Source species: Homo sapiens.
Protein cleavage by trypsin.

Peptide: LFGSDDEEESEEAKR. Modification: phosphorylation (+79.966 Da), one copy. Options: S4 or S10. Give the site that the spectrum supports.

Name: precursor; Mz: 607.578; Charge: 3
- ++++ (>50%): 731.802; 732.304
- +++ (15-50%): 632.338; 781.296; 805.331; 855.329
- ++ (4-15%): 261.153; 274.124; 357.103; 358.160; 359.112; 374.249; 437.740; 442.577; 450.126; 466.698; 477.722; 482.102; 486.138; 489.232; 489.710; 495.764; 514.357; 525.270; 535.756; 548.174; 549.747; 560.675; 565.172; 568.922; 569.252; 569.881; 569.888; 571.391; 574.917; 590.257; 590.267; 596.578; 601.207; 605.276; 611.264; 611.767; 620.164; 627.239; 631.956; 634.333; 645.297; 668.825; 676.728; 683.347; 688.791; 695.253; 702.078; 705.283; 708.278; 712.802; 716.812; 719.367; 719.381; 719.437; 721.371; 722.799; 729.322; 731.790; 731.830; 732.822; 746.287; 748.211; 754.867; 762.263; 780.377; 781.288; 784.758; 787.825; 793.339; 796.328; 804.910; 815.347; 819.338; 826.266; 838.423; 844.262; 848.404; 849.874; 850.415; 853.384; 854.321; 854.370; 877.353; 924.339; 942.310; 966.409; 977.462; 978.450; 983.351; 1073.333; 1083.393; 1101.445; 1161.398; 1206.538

Site: S4. Peptide: LFGS[+79.9663]DDEEESEEAKR. The evidence from y6 at 719.367, b7 at 844.262 and y8 at 977.462 fits S4 and not S10.

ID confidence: 99%
Identified fragments: 732.304 = y13-H3PO4^2 13C, 731.802 = y13-H3PO4^2, 805.331 = y14-H3PO4^2, 632.338 = y5, 719.367 = y6, 569.881 = y14^3, 574.917 = prec-H3PO4^3, 854.321 = y14^2, 374.249 = y3, 844.262 = b7, 826.266 = b7-H2O, 746.287 = b7-H3PO4, 977.462 = y8, 489.232 = y8^2, 611.264 = y10^2, 848.404 = y7